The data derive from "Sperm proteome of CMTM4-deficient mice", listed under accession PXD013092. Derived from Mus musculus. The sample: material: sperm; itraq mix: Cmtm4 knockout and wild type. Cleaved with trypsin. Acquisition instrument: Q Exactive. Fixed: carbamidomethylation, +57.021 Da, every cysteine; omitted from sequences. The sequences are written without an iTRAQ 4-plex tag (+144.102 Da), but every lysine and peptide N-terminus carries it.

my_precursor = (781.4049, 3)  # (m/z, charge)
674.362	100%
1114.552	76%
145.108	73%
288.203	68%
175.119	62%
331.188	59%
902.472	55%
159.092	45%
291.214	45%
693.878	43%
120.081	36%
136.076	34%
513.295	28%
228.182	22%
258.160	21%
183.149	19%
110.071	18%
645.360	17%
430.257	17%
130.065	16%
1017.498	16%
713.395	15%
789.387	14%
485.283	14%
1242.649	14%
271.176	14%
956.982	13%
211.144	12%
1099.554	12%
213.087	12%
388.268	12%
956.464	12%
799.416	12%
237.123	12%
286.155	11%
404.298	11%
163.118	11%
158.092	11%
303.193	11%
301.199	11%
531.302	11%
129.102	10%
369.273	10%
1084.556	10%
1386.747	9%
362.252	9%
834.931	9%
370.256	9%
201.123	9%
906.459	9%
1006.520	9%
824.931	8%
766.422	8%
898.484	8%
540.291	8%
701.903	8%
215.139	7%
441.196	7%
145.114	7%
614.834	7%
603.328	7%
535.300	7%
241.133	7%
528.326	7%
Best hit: WVTYFN(deam)KPDIDAWELR, secure
Modifications: deamidation on N6 | Elemental formula: C106[13C]6H160N24[15N]2O29 | Calculated mass: 2341.1987 Da | Mass error: -2.5 ppm | Share of listed intensity explained: 71% | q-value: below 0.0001 | Species: Mus musculus | Precursor neutral mass: 2341.193 Da | Order taken from the database: F5-N6, W13-E14
Ion assignments: 120.081 is immonium F, 136.076 is immonium Y, 145.108 is whole tag, 158.092 is y1-NH3, 159.092 is immonium W, 175.119 is y1, 201.123 is int VT, 213.087 is int PD, 271.176 is y2-NH3, 288.203 is y2, 303.193 is a1, 331.188 is b1, 370.256 is int KP, 430.257 is b2, 441.196 is int PDID, 485.283 is int N(deam)KP, 513.295 is b3-H2O, 531.302 is b3, 535.300 is int FN(deam)K, 603.328 is y4, 614.834 is b7 2+, 674.362 is y5, 693.878 is y10 2+, 789.387 is y6, 824.931 is y12 2+, 834.931 is b11 2+, 902.472 is y7, 906.459 is y13 2+, 956.464 is b6, 956.982 is y14 2+, 1006.520 is y15 2+, 1017.498 is y8, 1084.556 is b15 2+, 1114.552 is y9, 1386.747 is y10